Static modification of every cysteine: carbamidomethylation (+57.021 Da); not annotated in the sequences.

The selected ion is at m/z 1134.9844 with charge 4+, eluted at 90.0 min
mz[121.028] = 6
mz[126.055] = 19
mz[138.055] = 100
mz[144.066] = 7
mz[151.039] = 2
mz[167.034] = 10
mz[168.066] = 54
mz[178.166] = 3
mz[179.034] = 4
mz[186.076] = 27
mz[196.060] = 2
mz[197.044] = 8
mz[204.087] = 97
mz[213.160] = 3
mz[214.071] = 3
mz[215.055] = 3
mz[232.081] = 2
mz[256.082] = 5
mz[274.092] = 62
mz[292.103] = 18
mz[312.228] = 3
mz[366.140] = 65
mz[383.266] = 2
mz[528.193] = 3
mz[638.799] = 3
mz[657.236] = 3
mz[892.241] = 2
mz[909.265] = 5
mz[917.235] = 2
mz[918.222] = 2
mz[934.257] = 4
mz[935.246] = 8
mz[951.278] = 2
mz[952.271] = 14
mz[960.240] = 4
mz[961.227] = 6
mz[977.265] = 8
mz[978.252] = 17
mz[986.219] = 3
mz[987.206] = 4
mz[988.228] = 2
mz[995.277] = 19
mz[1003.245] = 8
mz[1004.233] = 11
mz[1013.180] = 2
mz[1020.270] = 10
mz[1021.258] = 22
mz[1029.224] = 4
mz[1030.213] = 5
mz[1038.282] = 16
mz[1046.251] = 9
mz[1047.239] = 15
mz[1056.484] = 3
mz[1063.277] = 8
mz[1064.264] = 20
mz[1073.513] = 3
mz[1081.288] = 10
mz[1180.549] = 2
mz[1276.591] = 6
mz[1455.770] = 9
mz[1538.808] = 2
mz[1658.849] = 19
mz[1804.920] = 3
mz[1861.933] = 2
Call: VLVAPPSEEANTTK, glycosylated (about 3081 Da of glycan, composition uncertain)
Certainty: 0.90
Close rivals: nothing close
Fragment annotation:
138.06 → HexNAc fragment
144.07 → HexNAc fragment
168.07 → HexNAc-2H2O
186.08 → HexNAc-H2O
204.09 → HexNAc
213.16 → b2
274.09 → NeuAc-H2O
292.10 → NeuAc
312.23 → b3
366.14 → HexHexNAc
383.27 → b4
528.19 → Hex2HexNAc
657.24 → HexHexNAcNeuAc
1056.48 → y10-NH3
1073.51 → y10
1455.77 → Y0
1658.85 → Y1
1804.92 → Y1+Fuc
1861.93 → Y2

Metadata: Sample conditions: organism: Mus musculus; material: brain; treatment: untreated; extract: C18 desalting, MAX then HILIC glycopeptide enrichment. Proteins were proteolysed with trypsin. Instrument: Orbitrap Fusion Lumos, HCD.